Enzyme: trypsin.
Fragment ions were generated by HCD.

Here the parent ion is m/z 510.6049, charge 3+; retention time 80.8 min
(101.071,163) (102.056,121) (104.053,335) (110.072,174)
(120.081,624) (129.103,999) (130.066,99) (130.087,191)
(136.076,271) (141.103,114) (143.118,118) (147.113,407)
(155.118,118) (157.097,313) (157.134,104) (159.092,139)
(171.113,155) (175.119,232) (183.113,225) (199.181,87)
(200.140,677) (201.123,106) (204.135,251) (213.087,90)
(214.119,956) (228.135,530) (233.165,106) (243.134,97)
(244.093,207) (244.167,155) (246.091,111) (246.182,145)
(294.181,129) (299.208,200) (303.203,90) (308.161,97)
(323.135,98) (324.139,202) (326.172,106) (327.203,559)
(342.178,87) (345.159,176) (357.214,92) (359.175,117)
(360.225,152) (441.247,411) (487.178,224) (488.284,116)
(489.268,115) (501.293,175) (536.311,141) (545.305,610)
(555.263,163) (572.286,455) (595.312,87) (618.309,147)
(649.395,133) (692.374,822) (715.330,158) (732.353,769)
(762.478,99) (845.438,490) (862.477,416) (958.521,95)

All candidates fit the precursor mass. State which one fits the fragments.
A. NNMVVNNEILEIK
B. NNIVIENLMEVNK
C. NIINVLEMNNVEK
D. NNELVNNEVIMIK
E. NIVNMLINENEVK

Choice E, NIVNMLINENEVK.

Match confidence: high, 99%
Identified fragments: y1 at 147.113; y2 at 246.182; y4 at 489.268; y5 at 618.309; y6 at 732.353; y7 at 845.438; y8 at 958.521; b2 at 228.135; b3 at 327.203; b4 at 441.247; b5 at 572.286; y1-H2O at 129.103; y1-NH3 at 130.087; y3-H2O at 357.214; y6-NH3 at 715.330; b5-NH3 at 555.263; a2 at 200.140; a3 at 299.208; internal-VNM at 345.159; internal-NML at 359.175; internal-NENE at 487.178; Imm-E at 102.056; Imm-M at 104.053